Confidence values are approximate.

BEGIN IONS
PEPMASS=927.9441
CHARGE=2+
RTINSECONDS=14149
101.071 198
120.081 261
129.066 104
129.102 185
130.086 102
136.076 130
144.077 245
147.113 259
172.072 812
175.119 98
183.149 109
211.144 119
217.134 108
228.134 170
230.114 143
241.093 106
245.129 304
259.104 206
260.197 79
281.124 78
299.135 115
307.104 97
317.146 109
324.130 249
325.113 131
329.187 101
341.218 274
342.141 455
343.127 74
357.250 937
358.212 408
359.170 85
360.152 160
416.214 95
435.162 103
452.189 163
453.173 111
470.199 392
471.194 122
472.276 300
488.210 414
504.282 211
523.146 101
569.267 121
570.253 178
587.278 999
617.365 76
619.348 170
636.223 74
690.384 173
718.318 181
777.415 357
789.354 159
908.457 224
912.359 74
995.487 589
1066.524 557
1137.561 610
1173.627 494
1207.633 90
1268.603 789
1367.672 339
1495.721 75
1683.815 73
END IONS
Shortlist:
1. [Carbamyl]-QSTQVMAASMSAFDPLK - 0.99
PTMs: carbamylation on the N-terminus
Chemical formula: C78H127N21O27S2
Monoisotopic mass: 1853.8652 Da
Bonds covered: 16 of 16
Protein: Protein TFG (TFG, Q92734)
Species: Homo sapiens
Order taken from the database: none
Annotated peaks: {"imm Q": 101.071, "imm F": 120.081, "y1-H2O": 129.102, "y1-NH3": 130.086, "a1": 144.077, "y1": 147.113, "b1": 172.072, "PL-CO internal": 183.149, "PL internal": 211.144, "QV internal": 228.134, "TQ internal": 230.114, "b2-H2O": 241.093, "b2": 259.104, "y2": 260.197, "STQ-H2O internal": 299.135, "STQ internal": 317.146, "b3-H2O": 342.141, "b3-NH3": 343.127, "y3": 357.250, "b3": 360.152, "STQV internal": 416.214, "b4-H2O": 470.199, "y4": 472.276, "b4": 488.210, "b5-H2O": 569.267, "b5-NH3": 570.253, "b5": 587.278, "y5": 619.348, "y6": 690.384, "b6": 718.318, "y7": 777.415, "b7": 789.354, "y8": 908.457, "y9": 995.487, "y10": 1066.524, "y11": 1137.561, "y12": 1268.603, "y13": 1367.672, "y14": 1495.721, "y16": 1683.815}

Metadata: Origin (species): Homo sapiens. Recorded for this sample: material: cell line; strain: KURAMOCHI. Protein digestion was performed with trypsin. Note that fragmentation was by HCD.